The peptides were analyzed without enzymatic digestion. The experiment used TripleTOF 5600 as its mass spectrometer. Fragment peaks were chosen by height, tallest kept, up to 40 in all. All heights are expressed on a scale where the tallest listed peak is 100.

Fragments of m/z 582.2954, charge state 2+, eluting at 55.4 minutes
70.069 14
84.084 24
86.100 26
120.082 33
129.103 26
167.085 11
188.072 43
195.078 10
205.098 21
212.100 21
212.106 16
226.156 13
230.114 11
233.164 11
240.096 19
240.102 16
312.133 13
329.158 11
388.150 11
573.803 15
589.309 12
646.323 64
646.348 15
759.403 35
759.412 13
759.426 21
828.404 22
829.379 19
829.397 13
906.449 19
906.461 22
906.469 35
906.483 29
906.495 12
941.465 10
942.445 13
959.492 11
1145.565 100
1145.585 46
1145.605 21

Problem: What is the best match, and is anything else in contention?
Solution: QEFLGRDLW (prob. 99%)

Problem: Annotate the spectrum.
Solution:
120.082,imm F
205.098,y1
230.114,a2
240.096,b2-H2O
329.158,internal-GRD
388.150,b3-NH3
589.309,y4
646.323,y5
759.412,y6
828.404,b7-H2O
829.379,b7-NH3
906.483,y7
959.492,b8

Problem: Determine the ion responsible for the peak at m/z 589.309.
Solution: m/z 589.309 is y4: the last 4 residues (RDLW), charge 1+.

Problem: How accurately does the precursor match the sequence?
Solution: Taking 582.2958 as the calculated m/z, the error equals -0.7 ppm.